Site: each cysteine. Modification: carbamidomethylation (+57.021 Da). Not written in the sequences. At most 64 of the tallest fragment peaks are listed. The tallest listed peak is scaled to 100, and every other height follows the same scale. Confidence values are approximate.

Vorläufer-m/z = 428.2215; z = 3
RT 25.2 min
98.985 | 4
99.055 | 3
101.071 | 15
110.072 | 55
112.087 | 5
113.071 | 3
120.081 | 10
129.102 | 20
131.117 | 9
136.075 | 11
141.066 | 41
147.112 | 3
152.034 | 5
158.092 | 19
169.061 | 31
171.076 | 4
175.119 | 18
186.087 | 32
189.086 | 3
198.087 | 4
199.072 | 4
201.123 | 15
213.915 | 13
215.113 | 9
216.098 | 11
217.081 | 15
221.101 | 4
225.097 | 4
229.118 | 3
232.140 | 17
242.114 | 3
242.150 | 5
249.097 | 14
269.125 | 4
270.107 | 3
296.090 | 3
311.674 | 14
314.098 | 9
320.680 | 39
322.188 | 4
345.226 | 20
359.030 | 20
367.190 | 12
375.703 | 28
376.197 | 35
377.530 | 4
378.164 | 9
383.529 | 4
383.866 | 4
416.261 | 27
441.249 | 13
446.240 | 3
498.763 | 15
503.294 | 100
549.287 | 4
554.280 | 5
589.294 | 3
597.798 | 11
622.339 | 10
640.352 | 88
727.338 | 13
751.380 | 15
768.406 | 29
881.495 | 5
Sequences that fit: {"ANTDIQHSALGR": "confident, 99%"}
PTMs: none
Formula: C52H87N19O19
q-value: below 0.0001
Protein match: Ig-like domain-containing protein (DPMN_093215, A0A9D4R1N1)
Position in protein: 304-315
Species: Dreissena polymorpha
Observed mass: 1281.643 Da
Order not shown by the fragments: A1-N2
Interpreted peaks: 101.071 is immonium Q, 110.072 is immonium H, 112.087 is immonium R-NH3, 158.092 is a2, 169.061 is b2-NH3, 175.119 is y1, 186.087 is b2, 189.086 is int(TD-CO), 198.087 is int(NT-H2O), 199.072 is int(TD-H2O), 201.123 is int(DI-CO), 215.113 is y2-NH3, 216.098 is int(NT), 217.081 is int(TD), 225.097 is int(HS), 229.118 is int(DI), 232.140 is y2, 242.150 is int(IQ), 269.125 is b3-H2O, 270.107 is b3-NH3, 311.674 is y6-H2O^2+, 320.680 is y6^2+, 345.226 is y3, 375.703 is y7-H2O^2+, 376.197 is y7-NH3^2+, 416.261 is y4, 441.249 is y8^2+, 498.763 is y9^2+, 503.294 is y5, 549.287 is y10^2+, 597.798 is y11-NH3^2+, 622.339 is y6-H2O, 640.352 is y6, 751.380 is y7-NH3, 768.406 is y7, 881.495 is y8

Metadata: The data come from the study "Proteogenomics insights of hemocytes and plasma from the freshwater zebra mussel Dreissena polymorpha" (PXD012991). Sample species: Dreissena polymorpha. Digestion of the proteins employed trypsin. Instrument | Q Exactive.